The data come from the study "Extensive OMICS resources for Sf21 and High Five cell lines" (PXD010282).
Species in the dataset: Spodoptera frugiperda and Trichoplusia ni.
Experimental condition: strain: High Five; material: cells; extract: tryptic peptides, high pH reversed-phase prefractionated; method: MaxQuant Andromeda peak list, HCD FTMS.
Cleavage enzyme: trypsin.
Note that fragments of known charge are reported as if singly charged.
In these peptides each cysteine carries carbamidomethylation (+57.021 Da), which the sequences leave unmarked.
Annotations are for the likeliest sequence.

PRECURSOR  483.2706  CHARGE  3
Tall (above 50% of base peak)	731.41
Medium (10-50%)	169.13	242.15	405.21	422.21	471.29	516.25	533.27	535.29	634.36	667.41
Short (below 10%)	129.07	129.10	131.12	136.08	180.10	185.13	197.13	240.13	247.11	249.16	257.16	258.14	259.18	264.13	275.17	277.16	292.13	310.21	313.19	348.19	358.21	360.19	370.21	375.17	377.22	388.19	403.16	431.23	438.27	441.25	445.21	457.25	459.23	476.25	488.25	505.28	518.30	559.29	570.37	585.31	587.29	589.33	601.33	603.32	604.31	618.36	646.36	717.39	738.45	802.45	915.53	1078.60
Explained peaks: b(2) (129.07), y(1)-H2O (129.10), Imm-Y (136.08), int PV-CO (169.13), int AL (185.13), int PV (197.13), b(3) (242.15), int YL-CO (249.16), y(2)-H2O (257.16), y(2)-NH3 (258.14), int QY-CO (264.13), y(2) (275.17), int YL (277.16), int QY (292.13), int PVL (310.21), int ALQ (313.19), int YLA (348.19), y(3)-CH4SO (358.21), b(4) (370.21), int LQY (405.21), y(3) (422.21), int PVLM[+15.9949] (457.25), y(4)-CH4SO (471.29), int ALQY (476.25), int VLM[+15.9949]Q (488.25), a(5) (505.28), b(5)-NH3 (516.25), int LQYL (518.30), b(5) (533.27), y(4) (535.29), y(5)-CH4SO (570.37), int PVLM[+15.9949]Q (585.31), y(5) (634.36), b(6) (646.36), y(6)-CH4SO (667.41), b(7) (717.39), y(6) (731.41), y(7)-CH4SO (738.45), y(7) (802.45), y(8) (915.53), y(9) (1078.60)
Best hit: GALQYLAPVLM[+15.9949]QK 0.99
Mods: oxidation on M11; Elemental formula: C66H110N16O18S; Precursor mass error: -0.3 ppm; Share of listed intensity explained: 88%; Cleavages seen: 10 of 12; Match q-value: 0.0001; Neutral mass: 1446.790 Da; Order not fixed by the main ion series: G1-A2, Q12-K13